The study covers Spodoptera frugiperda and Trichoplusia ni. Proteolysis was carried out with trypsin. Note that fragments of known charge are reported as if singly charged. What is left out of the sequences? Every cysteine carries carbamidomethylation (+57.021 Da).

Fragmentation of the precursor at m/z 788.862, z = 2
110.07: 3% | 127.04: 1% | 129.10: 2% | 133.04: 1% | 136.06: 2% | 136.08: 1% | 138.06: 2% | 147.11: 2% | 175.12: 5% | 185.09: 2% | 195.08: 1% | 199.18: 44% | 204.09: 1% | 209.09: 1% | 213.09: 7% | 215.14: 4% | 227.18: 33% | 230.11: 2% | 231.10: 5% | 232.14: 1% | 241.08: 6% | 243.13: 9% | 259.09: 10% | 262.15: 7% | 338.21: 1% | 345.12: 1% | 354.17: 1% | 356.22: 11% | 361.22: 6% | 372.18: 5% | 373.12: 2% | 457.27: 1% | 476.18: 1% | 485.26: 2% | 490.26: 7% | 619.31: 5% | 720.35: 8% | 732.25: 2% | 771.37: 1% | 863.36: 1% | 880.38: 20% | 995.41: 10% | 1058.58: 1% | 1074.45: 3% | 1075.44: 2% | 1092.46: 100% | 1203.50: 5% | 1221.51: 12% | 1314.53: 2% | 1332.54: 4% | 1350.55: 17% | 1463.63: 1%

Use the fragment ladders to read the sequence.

Precursor neutral mass is 1575.709 Da (m/z 788.862, charge state 2+).

y series read C-terminus first; origin at water plus a proton (19.018):
y1 175.12: +156.10 = R
y2 262.15: +87.03 = S
y3 361.22: +99.07 = V
y4 490.26: +129.04 = E
y5 619.31: +129.05 = E
y6 720.35: +101.04 = T
y7 880.38: +160.03 = C(+57.02)
y8 995.41: +115.03 = D
y9 1092.46: +97.05 = P
y10 1221.51: +129.05 = E
y11 1350.55: +129.04 = E
y12 1463.63: +113.08 = L/I
Last y ion to MH+: 113.09 = L/I

The b ions, taken from the N-terminus, build up from a proton (1.007):
b2 227.18: +226.17 = a gap consistent with L/I + L/I
b3 356.22: +129.04 = E
b4 485.26: +129.04 = E

Answer: the peptide is LLEEPDCTEEVSR, with calculated mass 1575.709 Da. These steps cannot tell L from I.

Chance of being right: 99%
Fragment matches:
ion	m/z
y9	1092.46
a2	199.18
b2	227.18
y7	880.38
y11	1350.55
y10	1221.51
b3	356.22
internal-EE	259.09
y8	995.41
internal-LE	243.13
y6	720.35
y2	262.15
internal-PD	213.09
y4	490.26
y3	361.22
internal-EE-H2O	241.08
y1	175.12
y5	619.31
internal-LEE	372.18
y10-H2O	1203.50
internal-TE	231.10
y11-H2O	1332.54
internal-LE-CO	215.14
y9-H2O	1074.45
y9-NH3	1075.44
internal-PDC	373.12
b4	485.26
internal-PDCTEE	732.25
internal-PD-CO	185.09
a4	457.27
internal-LEE-H2O	354.17
y7-NH3	863.36
y12	1463.63
imm(C(cam))	133.04
b3-H2O	338.21